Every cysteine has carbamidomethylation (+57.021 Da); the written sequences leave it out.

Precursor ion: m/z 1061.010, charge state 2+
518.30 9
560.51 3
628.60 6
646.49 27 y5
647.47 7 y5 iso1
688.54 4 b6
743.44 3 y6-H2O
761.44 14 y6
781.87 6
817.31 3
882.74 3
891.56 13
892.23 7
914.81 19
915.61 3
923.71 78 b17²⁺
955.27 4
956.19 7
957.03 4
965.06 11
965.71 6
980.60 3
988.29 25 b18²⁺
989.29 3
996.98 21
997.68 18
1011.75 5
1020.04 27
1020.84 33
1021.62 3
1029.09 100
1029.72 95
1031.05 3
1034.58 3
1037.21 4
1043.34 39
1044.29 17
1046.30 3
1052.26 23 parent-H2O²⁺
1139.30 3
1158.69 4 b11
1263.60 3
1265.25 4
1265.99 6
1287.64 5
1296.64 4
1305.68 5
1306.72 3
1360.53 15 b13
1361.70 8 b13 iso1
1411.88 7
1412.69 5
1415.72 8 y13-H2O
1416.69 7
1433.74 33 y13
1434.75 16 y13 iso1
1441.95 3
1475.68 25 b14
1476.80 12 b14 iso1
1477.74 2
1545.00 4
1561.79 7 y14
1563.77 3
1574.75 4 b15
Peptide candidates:
1. LVAM[+15.9949]EKPASTNSDDVRDEK: very high
Mods: oxidation on M4
Molecular formula: C86H145N25O35S
Monoisotopic mass: 2120.0056 Da
Taxon: Homo sapiens
Observed mass: 2120.005 Da
Residues whose order the peaks leave open: L1-E5, P7-N11, S12-D13, R16-D17

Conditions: The material is from Homo sapiens. Experimental condition: strain: HEK293T; material: Flag-immunopurified G6PD from cells; genotype: G6PD site-specific acetyl-lysine K432; extract: in-gel trypsin digest of G6PD band. The sample was digested using trypsin. Data were collected with CID fragmentation on LTQ Orbitrap. The fragment scans are low resolution (about ±0.5 m/z).